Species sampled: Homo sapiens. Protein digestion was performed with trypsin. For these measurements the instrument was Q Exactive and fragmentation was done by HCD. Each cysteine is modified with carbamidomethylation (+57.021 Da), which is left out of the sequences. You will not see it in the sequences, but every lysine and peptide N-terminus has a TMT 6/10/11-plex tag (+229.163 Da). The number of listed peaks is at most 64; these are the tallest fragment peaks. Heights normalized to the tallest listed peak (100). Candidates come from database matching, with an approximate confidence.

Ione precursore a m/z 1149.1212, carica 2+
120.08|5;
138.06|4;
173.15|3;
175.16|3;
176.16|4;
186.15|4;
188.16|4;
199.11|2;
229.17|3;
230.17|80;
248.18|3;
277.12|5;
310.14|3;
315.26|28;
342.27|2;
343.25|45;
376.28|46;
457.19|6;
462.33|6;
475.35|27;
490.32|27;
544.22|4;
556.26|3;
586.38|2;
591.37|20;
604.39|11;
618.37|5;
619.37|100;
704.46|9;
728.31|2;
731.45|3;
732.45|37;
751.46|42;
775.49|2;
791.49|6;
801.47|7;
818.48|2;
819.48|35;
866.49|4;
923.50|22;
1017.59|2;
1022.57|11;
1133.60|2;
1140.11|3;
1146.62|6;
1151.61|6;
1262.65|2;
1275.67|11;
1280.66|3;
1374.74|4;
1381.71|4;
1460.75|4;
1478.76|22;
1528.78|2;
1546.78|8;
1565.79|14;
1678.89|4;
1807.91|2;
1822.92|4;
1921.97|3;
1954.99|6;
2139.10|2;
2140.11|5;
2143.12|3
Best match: IFEISPTEEVGDFEVK (confidence 0.99)
Elemental formula: C100[13C]8H167N19[15N]2O33
Theoretical neutral mass: 2296.2244 Da
Matched intensity: 92%
Protein match: Ras GTPase-activating-like protein IQGAP1 (IQGAP1, P46940)
Observed mass: 2296.228 Da
Specificity: one end was not made by the enzyme
Order taken from the database: none
Ion assignments:
120.08|5 "imm(F)";
138.06|4 "?";
173.15|3 "?";
175.16|3 "?";
176.16|4 "?";
186.15|4 "?";
188.16|4 "?";
199.11|2 "internal PT";
229.17|3 "?";
230.17|80 "whole tag";
248.18|3 "?";
277.12|5 "internal FE";
310.14|3 "?";
315.26|28 "a1+";
342.27|2 "?";
343.25|45 "b1+";
376.28|46 "y1+";
457.19|6 "internal PTEE";
462.33|6 "a2+";
475.35|27 "y2+";
490.32|27 "b2+";
544.22|4 "?";
556.26|3 "internal PTEEV";
586.38|2 "y3-H2O+";
591.37|20 "a3+";
604.39|11 "y3+";
618.37|5 "?";
619.37|100 "b3+";
704.46|9 "a4+";
728.31|2 "?";
731.45|3 "?";
732.45|37 "b4+";
751.46|42 "y4+";
775.49|2 "?";
791.49|6 "a5+";
801.47|7 "b5-H2O+";
818.48|2 "?";
819.48|35 "b5+";
866.49|4 "y5+";
923.50|22 "y6+";
1017.59|2 "b7+";
1022.57|11 "y7+";
1133.60|2 "y8-H2O+";
1140.11|3 "precursor-H2O++";
1146.62|6 "b8+";
1151.61|6 "y8+";
1262.65|2 "y9-H2O+";
1275.67|11 "b9+";
1280.66|3 "y9+";
1374.74|4 "b10+";
1381.71|4 "y10+";
1460.75|4 "y11-H2O+";
1478.76|22 "y11+";
1528.78|2 "b12-H2O+";
1546.78|8 "b12+";
1565.79|14 "y12+";
1678.89|4 "y13+";
1807.91|2 "y14+";
1822.92|4 "?";
1921.97|3 "b15+";
1954.99|6 "y15+";
2139.10|2 "?";
2140.11|5 "?";
2143.12|3 "?"